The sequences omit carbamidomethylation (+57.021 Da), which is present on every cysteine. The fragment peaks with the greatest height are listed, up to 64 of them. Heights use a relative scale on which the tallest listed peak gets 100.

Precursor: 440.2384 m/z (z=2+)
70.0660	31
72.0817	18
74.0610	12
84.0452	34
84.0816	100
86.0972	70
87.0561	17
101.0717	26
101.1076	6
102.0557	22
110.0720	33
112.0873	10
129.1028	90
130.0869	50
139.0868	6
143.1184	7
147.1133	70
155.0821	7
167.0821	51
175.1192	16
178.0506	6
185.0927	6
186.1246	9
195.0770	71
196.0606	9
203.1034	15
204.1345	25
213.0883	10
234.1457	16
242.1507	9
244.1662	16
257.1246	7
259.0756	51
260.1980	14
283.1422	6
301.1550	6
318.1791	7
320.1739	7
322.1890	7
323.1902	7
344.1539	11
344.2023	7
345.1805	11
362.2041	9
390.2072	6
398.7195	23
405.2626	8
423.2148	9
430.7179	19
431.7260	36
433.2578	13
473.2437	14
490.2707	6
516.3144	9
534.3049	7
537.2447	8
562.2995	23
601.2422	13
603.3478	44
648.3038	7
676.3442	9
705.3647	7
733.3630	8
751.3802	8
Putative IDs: {"RYLENGK": "99%"}
Formula: C38H62N12O12 | Calculated monoisotopic mass: 878.4610 Da | Explained intensity: 49% | Bond coverage: 5 of 6 | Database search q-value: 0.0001 | Precursor neutral mass: 878.462 Da
Peaks accounted for: 84.0452 -> immonium E-H2O | 84.0816 -> immonium K-NH3 | 86.0972 -> immonium L/I | 87.0561 -> immonium N | 101.1076 -> immonium K | 102.0557 -> immonium E | 112.0873 -> immonium R-NH3 | 129.1028 -> y1-H2O | 130.0869 -> y1-NH3 | 147.1133 -> y1 | 186.1246 -> y2-H2O | 204.1345 -> y2 | 301.1550 -> y3-NH3 | 318.1791 -> y3 | 320.1739 -> b2 | 405.2626 -> a3 | 431.7260 -> parent-NH3^2 | 433.2578 -> b3 | 534.3049 -> a4 | 562.2995 -> b4 | 676.3442 -> b5 | 705.3647 -> y6-H2O | 733.3630 -> b6

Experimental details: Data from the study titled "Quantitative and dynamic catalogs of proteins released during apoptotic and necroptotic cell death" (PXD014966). organism=Homo sapiens. Sample conditions: time: 7 h; method: label-free. Protein digestion was performed with trypsin. Precursors were fragmented using HCD.